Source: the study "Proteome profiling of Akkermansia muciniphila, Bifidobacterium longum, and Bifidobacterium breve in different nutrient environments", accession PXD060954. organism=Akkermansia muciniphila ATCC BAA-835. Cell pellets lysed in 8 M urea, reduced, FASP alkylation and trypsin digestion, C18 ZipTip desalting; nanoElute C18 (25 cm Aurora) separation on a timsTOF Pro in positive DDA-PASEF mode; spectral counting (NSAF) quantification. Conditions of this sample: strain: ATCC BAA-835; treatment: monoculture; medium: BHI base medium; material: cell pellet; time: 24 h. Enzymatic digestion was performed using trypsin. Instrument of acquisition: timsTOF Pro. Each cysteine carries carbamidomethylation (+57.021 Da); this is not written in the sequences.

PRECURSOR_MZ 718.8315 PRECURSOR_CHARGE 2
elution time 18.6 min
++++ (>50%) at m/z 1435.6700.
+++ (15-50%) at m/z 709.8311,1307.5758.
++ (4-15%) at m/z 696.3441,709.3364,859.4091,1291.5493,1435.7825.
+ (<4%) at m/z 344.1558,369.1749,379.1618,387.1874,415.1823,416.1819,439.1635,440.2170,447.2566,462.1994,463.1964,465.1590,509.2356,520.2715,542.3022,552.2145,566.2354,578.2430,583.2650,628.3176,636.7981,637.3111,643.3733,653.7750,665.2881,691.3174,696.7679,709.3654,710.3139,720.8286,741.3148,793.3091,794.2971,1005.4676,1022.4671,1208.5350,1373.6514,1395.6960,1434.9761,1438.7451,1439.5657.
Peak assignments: 583.2650 -> y4, 696.3441 -> y5, 859.4091 -> y6, 1022.4671 -> y7, 1208.5350 -> y9, 415.1823 -> b4, 578.2430 -> b5, 741.3148 -> b6, 566.2354 -> y4-NH3, 1005.4676 -> y7-NH3, 653.7750 -> y10-NH3²⁺, 387.1874 -> a4, 709.8311 -> prec-H2O²⁺, 710.3139 -> prec-NH3²⁺, 440.2170 -> internal YYL, 465.1590 -> internal DGEY
Top hit: LDGEYYLNM[+15.9949]FR, 90%
Matched intensity: 23%
Backbone bonds with an ion: 5 of 10
Source protein: NAD-dependent epimerase/dehydratase (Amuc_0029, B2UL87)
Position in protein: 145-155
Order not fixed by the main ion series: L1-D2, G3-E4, N8-R11